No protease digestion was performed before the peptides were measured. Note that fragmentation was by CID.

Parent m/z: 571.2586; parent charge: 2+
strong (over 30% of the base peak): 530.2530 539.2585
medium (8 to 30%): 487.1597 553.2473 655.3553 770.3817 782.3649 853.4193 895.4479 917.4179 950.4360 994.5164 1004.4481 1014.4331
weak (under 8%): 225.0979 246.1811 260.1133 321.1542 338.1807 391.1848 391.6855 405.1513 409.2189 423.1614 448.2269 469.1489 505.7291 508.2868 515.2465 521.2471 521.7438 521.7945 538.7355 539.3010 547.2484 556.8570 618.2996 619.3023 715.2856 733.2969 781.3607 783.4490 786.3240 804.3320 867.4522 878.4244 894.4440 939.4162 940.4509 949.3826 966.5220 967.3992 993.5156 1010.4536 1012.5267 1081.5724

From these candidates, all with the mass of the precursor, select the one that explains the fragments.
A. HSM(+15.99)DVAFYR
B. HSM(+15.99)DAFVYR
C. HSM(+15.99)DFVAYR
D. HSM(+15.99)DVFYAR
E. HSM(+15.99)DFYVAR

Answer C: HSM(+15.99)DFVAYR. Matched b and y ion counts: 9 for A, 9 for B, 12 for C, 9 for D and 8 for E.

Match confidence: confident
Ion assignments: 225.0979 b2 | 321.1542 y2-17 | 338.1807 y2 | 409.2189 y3 | 423.1614 b4-64 | 469.1489 b4-18 | 487.1597 b4 | 508.2868 y4 | 539.2585 precursor-64^2 | 655.3553 y5 | 715.2856 b6-18 | 733.2969 b6 | 770.3817 y6 | 786.3240 b7-18 | 804.3320 b7 | 853.4193 y7-64 | 917.4179 y7 | 940.4509 y8-64 | 949.3826 b8-18 | 967.3992 b8 | 1004.4481 y8
Another precursor seems to contribute: RSNPYYIVK/2 at m/z 570.31, with 246.1811 y2 | 618.2996 b5 | 781.3607 b6 | 894.4440 b7 | 993.5156 b8